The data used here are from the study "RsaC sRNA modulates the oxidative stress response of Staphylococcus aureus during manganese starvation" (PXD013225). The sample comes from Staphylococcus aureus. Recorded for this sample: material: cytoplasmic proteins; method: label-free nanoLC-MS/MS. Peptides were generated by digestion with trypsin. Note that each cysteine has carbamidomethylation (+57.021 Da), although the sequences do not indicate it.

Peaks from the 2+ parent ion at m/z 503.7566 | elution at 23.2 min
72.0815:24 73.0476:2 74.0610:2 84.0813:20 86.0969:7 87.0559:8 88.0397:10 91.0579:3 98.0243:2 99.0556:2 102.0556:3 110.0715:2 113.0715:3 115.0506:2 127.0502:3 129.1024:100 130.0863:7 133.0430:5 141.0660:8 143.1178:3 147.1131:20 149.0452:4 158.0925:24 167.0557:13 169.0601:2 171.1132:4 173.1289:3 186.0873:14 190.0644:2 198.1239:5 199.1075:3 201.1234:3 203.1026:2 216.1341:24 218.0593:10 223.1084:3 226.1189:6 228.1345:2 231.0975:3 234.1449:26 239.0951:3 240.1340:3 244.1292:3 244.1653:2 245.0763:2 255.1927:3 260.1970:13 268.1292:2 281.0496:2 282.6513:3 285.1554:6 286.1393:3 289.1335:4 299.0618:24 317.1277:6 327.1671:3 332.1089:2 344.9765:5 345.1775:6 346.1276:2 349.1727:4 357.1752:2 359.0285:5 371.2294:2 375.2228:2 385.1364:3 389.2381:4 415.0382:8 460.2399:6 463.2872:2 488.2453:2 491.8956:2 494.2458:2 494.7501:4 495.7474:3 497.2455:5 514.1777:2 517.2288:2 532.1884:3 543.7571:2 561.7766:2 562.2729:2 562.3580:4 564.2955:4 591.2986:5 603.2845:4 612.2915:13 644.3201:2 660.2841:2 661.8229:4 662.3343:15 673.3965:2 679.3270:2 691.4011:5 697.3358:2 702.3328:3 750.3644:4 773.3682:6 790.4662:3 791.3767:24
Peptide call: SKEASDEIK
Confidence in the match: 99%
Other contenders: none in contention
Formula: C41H71N11O18
Monoisotopic mass: 1005.4979 Da
Mass error: +0.8 ppm
Intensity explained: 44%
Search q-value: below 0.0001
From protein: Arginine repressor (argR, P63579)
Protein positions: 135-143
Measured neutral mass: 1005.499 Da
Residues whose order the peaks leave open: S5-D6
Annotation: y_1 at 147.1131; y_2 at 260.1970; y_3 at 389.2381; y_5 at 591.2986; y_6 at 662.3343; y_7 at 791.3767; y_8(2+) at 460.2399; b_2 at 216.1341; b_3 at 345.1775; y_1-H2O at 129.1024; y_1-NH3 at 130.0863; y_3-H2O at 371.2294; y_6-H2O at 644.3201; y_7-H2O at 773.3682; b_2-H2O at 198.1239; b_2-NH3 at 199.1075; b_3-H2O at 327.1671; prec-H2O(2+) at 494.7501; internal SDE at 332.1089; imm K-NH3 at 84.0813; imm L/I at 86.0969; imm D at 88.0397; imm E at 102.0556
Apparently also in the isolation window: NAVTEDKADSKDSK, charge 3, m/z 503.25; its peaks: b_2 at 186.0873; y_2 at 234.1449; b_3 at 285.1554; y_3 at 349.1727; y_5 at 564.2955; y_6 at 679.3270; y_7 at 750.3644